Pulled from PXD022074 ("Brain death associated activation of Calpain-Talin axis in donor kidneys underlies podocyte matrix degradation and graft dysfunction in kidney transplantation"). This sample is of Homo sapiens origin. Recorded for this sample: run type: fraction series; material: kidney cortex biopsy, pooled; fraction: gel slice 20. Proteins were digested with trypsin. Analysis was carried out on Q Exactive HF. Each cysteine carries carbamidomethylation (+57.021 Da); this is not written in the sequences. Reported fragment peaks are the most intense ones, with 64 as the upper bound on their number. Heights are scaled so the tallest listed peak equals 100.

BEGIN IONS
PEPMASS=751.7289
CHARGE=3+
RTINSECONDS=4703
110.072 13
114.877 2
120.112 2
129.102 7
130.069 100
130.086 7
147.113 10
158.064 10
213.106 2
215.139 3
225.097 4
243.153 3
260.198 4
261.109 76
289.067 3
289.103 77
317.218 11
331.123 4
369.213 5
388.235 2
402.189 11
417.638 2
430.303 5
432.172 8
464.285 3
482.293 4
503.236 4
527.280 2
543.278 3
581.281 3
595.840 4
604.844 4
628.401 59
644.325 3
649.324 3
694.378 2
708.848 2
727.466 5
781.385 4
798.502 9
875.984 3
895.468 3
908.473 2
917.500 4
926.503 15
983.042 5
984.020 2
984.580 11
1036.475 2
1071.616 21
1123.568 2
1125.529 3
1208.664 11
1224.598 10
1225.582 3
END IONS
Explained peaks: 147.113 = y1 +K, 260.198 = y2 +L, 317.218 = y3 +G, 430.303 = y4 +L, 628.401 = y6 +PT, 727.466 = y7 +V, 798.502 = y8 +A, 984.580 = y9 +W, 1071.616 = y10 +S, 1208.664 = y11 +H, 604.844 = y11++, 875.984 = y16++, 926.503 = y17++ +T, 983.042 = y18++ +I, 158.064 = b1 +[Delta:H(2)C(2)]-M, 289.103 = b2 +M, 402.189 = b3 +I, 503.236 = b4 +T, 129.102 = y1-H2O, 130.086 = y1-NH3, 595.840 = y11-H2O++, 917.500 = y17-H2O++, 130.069 = a1, 261.109 = a2, 215.139 = internal IT, 225.097 = internal HS, 331.123 = internal SQD, 369.213 = internal AVPT, 432.172 = internal TSQD, 482.293 = internal PTLGL, 110.072 = imm H
Possible sequences:
- [Delta:H(2)C(2)]-MMITSQDVLHSWAVPTLGLK - 90%
Precursor mass error: -2.2 ppm; Share of listed intensity explained: 88%; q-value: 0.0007; From protein: Cytochrome c oxidase subunit 2 (MT-CO2, P00403); Order not fixed by the main ion series: S5-L9, P15-T16